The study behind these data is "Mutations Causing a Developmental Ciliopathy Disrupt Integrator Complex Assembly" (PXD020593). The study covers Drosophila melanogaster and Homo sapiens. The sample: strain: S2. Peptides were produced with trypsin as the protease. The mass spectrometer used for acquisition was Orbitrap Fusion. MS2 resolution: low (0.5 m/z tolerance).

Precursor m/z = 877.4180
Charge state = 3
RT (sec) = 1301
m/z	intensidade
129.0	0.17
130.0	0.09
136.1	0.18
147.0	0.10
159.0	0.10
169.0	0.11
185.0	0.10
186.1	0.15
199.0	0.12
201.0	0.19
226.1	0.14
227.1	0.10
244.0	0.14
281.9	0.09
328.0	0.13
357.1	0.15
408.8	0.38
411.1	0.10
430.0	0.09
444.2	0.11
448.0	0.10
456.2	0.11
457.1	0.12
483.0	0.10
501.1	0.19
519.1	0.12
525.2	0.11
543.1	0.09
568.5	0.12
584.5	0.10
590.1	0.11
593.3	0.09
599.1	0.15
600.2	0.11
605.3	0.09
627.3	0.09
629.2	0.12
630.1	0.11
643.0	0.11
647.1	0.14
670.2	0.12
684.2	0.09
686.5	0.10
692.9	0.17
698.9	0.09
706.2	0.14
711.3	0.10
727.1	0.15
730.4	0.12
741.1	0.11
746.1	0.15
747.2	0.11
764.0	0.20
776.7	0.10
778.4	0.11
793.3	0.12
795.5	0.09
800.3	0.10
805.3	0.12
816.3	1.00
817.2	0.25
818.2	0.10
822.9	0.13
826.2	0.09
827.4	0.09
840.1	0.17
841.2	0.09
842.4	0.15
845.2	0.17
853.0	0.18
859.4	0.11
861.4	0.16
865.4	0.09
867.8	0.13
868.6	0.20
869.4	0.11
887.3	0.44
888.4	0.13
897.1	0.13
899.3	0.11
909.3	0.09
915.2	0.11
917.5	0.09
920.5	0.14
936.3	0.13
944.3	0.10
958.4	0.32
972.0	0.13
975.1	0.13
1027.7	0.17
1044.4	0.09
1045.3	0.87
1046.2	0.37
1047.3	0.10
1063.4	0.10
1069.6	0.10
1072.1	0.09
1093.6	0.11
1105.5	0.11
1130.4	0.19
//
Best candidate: GSSDTAQVDTPAIENVSAAPETEAAAK
Chance of being right: 99%
Modified residues: none; Molecular formula: C108H176N30O46; Residues whose order the peaks leave open: G1-T5, V8-A12, I13-V16, P20-E21, T22-A26
Peak labels: y1 +K at 147.0, y6 at 590.1, y8 +PE at 816.3, y8(2+) at 408.8, y9 +A at 887.3, y10 +A at 958.4, y11 +S at 1045.3, b5 at 448.0, b6 +A at 519.1, b7 +Q at 647.1, b12 at 1130.4, b16(2+) at 793.3, y1-H2O at 129.0, y2-NH3 at 201.0, b6-H2O at 501.1, b10-H2O at 944.3, y8 iso1 at 817.2, y9 iso1 at 888.4, y11 iso1 at 1046.2